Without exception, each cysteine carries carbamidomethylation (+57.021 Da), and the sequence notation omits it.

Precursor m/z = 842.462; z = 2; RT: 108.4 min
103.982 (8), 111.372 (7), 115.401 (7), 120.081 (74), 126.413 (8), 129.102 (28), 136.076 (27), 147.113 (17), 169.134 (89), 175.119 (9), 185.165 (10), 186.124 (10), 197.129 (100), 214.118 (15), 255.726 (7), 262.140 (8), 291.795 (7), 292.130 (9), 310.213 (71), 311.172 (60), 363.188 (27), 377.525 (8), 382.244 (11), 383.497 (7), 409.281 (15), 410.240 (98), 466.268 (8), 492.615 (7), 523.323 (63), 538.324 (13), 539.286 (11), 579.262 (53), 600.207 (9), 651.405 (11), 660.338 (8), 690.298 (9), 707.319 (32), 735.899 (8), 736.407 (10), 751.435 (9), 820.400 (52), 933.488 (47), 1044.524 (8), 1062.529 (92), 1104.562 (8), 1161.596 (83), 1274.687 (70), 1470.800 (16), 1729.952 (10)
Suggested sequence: (carb)-GLPVLVELLQSETDK
Posterior probability: 0.99
Mods: carbamylation on the N-terminus
Formula: C74H126N18O26
Monoisotopic mass: 1682.9091 Da
Intensity explained: 82%
Bond coverage: 12 of 14
Protein match: Splicing regulator ARVCF (ARVCF, O00192)
Peak identities:
m/z 129.102: y1-18
m/z 147.113: y1
m/z 169.134: internal PV-28
m/z 186.124: a2
m/z 197.129: internal PV
m/z 214.118: b2
m/z 262.140: y2
m/z 310.213: internal LPV
m/z 311.172: b3
m/z 363.188: y3
m/z 382.244: a4
m/z 409.281: internal PVLV
m/z 410.240: b4
m/z 523.323: b5
m/z 538.324: internal PVLVE
m/z 579.262: y5
m/z 651.405: internal PVLVEL
m/z 690.298: y6-17
m/z 707.319: y6
m/z 735.899: y13^2
m/z 736.407: y13^2 iso1
m/z 751.435: b7
m/z 820.400: y7
m/z 933.488: y8
m/z 1044.524: y9-18
m/z 1062.529: y9
m/z 1161.596: y10
m/z 1274.687: y11
m/z 1470.800: y13

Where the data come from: Species of origin: Homo sapiens. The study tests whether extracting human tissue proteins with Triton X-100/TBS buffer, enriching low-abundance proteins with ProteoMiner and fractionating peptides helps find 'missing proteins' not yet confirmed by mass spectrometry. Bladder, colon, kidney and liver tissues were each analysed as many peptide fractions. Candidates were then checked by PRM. Digestion: trypsin. Peptides were fragmented with HCD.